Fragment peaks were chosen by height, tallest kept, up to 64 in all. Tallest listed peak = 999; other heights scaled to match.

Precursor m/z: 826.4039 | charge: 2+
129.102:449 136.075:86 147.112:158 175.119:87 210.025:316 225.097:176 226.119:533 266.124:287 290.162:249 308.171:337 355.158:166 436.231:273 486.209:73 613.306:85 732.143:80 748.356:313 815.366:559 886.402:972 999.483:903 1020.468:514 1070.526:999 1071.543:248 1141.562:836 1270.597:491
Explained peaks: a2 (129.10) | immonium Y (136.08) | y1 (175.12) | int(PQ) (226.12) | int(PQE) (355.16) | y4 (613.31) | y13 2+ (748.36) | y6 (815.37) | y7 (886.40) | y8 (999.48) | y9 (1070.53) | y10 (1141.56) | y11 (1270.60)
Ranked matches:
1. VGPQEAALASDFYQR - 99%
Theoretical neutral mass: 1650.8002 Da; Bond coverage: 9 of 14; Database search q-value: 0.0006; Source protein: Aminopyrimidine aminohydrolase (pet, Q88I17); Position in protein: 184-198; Order not fixed by the main ion series: V1-G2, P3-Q4, S10-D11, F12-Q14

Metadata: Sample origin: Pseudomonas putida KT2440. Experimental condition: strain: PaW85 (KT2440 isogenic); material: whole cells; genotype: rluA deletion; medium: M9 glucose + casamino acids; time: mid-log phase. The digest was prepared with trypsin. Analysis was carried out on LTQ Orbitrap XL.